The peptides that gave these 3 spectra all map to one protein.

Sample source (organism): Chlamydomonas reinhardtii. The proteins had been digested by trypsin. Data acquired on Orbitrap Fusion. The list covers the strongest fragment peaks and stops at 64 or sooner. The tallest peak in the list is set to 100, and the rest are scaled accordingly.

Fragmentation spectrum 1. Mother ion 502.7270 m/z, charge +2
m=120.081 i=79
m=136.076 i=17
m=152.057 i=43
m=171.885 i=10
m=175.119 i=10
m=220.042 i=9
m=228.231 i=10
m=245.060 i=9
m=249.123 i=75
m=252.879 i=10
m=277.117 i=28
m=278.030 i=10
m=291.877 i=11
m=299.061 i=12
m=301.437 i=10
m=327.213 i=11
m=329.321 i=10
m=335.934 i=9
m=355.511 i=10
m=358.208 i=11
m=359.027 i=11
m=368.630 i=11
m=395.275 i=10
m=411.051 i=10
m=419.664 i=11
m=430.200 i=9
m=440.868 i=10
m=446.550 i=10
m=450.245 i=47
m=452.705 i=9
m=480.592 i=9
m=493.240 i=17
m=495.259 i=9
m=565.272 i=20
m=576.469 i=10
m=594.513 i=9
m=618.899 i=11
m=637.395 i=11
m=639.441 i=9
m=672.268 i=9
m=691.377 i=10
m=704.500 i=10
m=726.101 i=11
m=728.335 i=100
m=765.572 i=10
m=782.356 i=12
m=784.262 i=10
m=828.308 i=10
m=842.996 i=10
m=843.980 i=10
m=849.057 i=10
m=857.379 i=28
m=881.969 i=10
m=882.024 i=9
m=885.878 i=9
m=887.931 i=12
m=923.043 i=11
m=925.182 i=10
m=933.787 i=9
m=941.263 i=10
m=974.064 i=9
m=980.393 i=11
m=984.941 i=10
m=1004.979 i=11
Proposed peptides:
1) FEYDFQR [very high]
Marked peaks:
120.081 F immonium
136.076 Y immonium
175.119 y(1)
249.123 a(2)
277.117 b(2)
450.245 y(3)
565.272 y(4)
728.335 y(5)
857.379 y(6)

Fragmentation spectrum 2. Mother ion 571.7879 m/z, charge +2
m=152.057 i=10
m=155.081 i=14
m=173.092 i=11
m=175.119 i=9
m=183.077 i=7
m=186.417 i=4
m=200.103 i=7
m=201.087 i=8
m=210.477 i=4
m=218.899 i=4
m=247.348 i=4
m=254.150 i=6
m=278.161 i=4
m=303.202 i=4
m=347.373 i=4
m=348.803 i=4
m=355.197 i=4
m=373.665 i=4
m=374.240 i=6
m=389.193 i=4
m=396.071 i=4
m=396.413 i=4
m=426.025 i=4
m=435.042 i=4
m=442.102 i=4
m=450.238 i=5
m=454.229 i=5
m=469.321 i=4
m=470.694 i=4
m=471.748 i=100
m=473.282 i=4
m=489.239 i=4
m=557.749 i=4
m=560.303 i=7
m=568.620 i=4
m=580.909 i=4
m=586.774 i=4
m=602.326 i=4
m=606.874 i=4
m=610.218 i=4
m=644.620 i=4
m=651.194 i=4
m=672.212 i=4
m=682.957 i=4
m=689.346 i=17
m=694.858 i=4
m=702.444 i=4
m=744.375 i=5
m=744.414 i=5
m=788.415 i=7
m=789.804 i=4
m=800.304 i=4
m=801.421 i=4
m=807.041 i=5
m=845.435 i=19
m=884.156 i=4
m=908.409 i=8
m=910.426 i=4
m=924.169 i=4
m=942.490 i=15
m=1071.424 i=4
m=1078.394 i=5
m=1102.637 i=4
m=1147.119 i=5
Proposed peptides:
1) AEPGVEADAGVK [very high]
Marked peaks:
155.081 int(PG)
173.092 a(2)
183.077 b(2)-18
201.087 b(2)
254.150 int(PGV)
303.202 y(3)
374.240 y(4)
454.229 b(5)
471.748 y(10)^2
560.303 y(6)
689.346 y(7)
788.415 y(8)
845.435 y(9)
942.490 y(10)

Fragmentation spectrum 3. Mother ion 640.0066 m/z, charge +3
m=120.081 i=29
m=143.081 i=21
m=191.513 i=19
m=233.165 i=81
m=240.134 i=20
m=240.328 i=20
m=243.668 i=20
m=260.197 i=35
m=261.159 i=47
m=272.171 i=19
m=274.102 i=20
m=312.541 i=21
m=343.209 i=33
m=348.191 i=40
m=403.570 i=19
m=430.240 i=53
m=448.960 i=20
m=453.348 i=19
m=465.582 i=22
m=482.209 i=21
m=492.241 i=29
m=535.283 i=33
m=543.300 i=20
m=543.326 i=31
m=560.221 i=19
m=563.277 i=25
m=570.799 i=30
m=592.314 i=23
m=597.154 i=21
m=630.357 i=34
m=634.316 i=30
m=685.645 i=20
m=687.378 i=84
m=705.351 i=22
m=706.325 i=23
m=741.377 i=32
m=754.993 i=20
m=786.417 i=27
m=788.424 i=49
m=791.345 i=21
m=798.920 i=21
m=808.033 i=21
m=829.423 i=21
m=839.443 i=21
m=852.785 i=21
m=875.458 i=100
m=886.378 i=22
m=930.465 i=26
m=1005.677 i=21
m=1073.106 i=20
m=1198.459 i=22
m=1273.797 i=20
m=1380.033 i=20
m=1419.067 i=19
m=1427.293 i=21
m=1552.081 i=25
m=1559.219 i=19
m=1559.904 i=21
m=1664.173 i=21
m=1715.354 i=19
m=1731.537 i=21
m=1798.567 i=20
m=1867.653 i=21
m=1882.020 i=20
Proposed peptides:
1) FLSPTGAQQLSTGSLSAPR [very high]
Marked peaks:
120.081 F immonium
233.165 a(2)
261.159 b(2)
272.171 y(2)
343.209 y(3)
348.191 b(3)
430.240 y(4)
543.326 y(5)
630.357 y(6)
687.378 y(7)
788.424 y(8)
829.423 y(17)^2
875.458 y(9)
930.465 b(9)

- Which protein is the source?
  ubiquitinyl hydrolase 1 (CHLRE_07g336200v5, A0A2K3DKA3).

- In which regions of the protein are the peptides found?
  FEYDFQR (384-390), FLSPTGAQQLSTGSLSAPR (415-433), AEPGVEADAGVK (995-1006).

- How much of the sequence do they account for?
  38 of 1335 residues covered (3%).